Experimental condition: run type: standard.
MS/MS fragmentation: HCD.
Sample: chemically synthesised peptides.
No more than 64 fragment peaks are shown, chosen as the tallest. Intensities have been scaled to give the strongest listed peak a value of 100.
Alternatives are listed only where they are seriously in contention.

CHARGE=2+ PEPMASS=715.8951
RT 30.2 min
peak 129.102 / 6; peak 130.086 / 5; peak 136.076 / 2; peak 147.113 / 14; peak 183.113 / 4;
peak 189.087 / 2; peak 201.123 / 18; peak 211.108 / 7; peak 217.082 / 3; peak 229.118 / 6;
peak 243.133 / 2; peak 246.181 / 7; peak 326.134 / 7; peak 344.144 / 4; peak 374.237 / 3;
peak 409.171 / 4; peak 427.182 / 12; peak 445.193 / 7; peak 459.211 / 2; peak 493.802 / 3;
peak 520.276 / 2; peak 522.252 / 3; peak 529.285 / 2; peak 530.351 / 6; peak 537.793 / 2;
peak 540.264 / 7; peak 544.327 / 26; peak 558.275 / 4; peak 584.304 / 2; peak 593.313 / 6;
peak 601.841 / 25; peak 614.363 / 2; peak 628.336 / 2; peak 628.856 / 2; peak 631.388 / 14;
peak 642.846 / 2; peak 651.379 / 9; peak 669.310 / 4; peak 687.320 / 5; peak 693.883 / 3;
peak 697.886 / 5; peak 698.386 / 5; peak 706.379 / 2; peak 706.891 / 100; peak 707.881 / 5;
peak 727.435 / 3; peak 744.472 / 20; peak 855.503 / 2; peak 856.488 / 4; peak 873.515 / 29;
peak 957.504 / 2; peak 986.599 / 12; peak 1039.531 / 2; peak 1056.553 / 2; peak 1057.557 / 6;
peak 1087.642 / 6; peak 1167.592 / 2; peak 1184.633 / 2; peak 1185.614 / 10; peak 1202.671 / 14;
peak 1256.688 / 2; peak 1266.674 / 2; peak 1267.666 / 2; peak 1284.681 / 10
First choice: EVDTLELTRQVK
Certainty: firm, 99%
Next best: -
Molecular formula: C61H107N17O22 | Calculated monoisotopic mass: 1429.7777 Da | Error: -1.4 ppm | Matched intensity: 89% | Backbone bonds with an ion: 10 of 11 | Measured neutral mass: 1429.776 Da
Matched peaks: 147.113 y1+ | 246.181 y2+ | 374.237 y3+ | 631.388 y5+ | 744.472 y6+ | 873.515 y7+ | 986.599 y8+ | 493.802 y8++ | 1087.642 y9+ | 544.327 y9++ | 1202.671 y10+ | 601.841 y10++ | 651.379 y11++ | 229.118 b2+ | 344.144 b3+ | 445.193 b4+ | 558.275 b5+ | 687.320 b6+ | 1057.557 b9+ | 529.285 b9++ | 1185.614 b10+ | 593.313 b10++ | 1284.681 b11+ | 642.846 b11++ | 129.102 y1-H2O+ | 130.086 y1-NH3+ | 614.363 y5-NH3+ | 855.503 y7-H2O+ | 856.488 y7-NH3+ | 211.108 b2-H2O+ | 326.134 b3-H2O+ | 427.182 b4-H2O+ | 540.264 b5-H2O+ | 669.310 b6-H2O+ | 1039.531 b9-H2O+ | 520.276 b9-H2O++ | 1167.592 b10-H2O+ | 584.304 b10-H2O++ | 1266.674 b11-H2O+ | 1267.666 b11-NH3+ | 201.123 a2+ | 1256.688 a11+ | 706.891 p-H2O++ | 189.087 internal-DT-CO | 217.082 internal-DT | 243.133 internal-LE | 459.211 internal-DTLE